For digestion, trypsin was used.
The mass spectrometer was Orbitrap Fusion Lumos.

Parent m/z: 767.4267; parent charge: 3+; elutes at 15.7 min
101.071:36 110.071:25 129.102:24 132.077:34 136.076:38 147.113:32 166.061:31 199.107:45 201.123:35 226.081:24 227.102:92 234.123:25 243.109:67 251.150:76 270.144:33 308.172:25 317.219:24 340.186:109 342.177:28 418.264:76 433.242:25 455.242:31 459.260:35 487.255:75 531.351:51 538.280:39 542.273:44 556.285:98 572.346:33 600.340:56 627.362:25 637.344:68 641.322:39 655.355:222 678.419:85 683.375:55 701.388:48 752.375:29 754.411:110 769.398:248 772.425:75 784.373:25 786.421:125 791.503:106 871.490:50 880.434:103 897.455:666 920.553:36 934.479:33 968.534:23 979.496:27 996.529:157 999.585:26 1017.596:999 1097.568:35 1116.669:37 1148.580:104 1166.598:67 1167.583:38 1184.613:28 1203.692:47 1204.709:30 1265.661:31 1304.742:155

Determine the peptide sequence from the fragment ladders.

Since the precursor at m/z 767.4267 has charge 3+, its neutral mass is 2299.258 Da.

y series, C-terminal residue first, counted from water plus a proton (19.018):
y1 147.113: +128.095 = K
y3 317.219: +170.106 = a mass that would fit A + V, or G + L/I
y4 418.264: +101.045 = T
y5 531.351: +113.087 = L/I
y6 678.419: +147.068 = F
y7 791.503: +113.084 = L/I
y8 920.553: +129.050 = E
y9 1017.596: +97.043 = P
y10 1116.669: +99.073 = V
y11 1203.692: +87.023 = S
y12 1304.742: +101.050 = T
How far from the last y ion to MH+? 995.52 = a gap, not read here

Beginning at a proton (1.007), read the b ions from the N-terminus:
b2 251.150: +250.143 = a mass that would fit H + L/I
b3 308.172: +57.022 = G
b4 455.242: +147.070 = F
b5 556.285: +101.043 = T
b6 655.355: +99.070 = V
b7 769.398: +114.043 = N
b8 897.455: +128.057 = Q
b9 996.529: +99.074 = V
b10 1097.568: +101.039 = T
b11 1184.613: +87.045 = S

These singly charged ions give only part of the sequence: <gap 250.143>GFTVNQVTSVPELFLT<gap 170.106>K. L is written for L/I.

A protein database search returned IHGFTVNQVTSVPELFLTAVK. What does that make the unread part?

250.143 = IH (calculated 250.143)
170.106 = AV (calculated 170.106)
Calculated mass 2299.258 Da; observed 2299.258 Da.

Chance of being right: 99%
Interpreted peaks:
mz,ion
101.071,imm. Q
110.071,imm. H
129.102,y1-H2O
147.113,y1
199.107,internal-PE-CO
201.123,y4-NH3++
227.102,internal-PE
243.109,internal-NQ
251.150,b2
308.172,b3
317.219,y3
340.186,internal-PEL
342.177,internal-VNQ
418.264,y4
433.242,internal-FLTA
455.242,b4
487.255,internal-PELF
531.351,y5
538.280,b5-H2O
556.285,b5
600.340,internal-PELFL
627.362,a6
637.344,b6-H2O
655.355,b6
678.419,y6
701.388,internal-PELFLT
752.375,b7-NH3
769.398,b7
791.503,y7
880.434,b8-NH3
897.455,b8
920.553,y8
968.534,a9
979.496,b9-NH3
996.529,b9
999.585,y9-H2O
1017.596,y9
1097.568,b10
1116.669,y10
1166.598,b11-H2O
1167.583,b11-NH3
1184.613,b11
1203.692,y11
1265.661,b12-H2O
1304.742,y12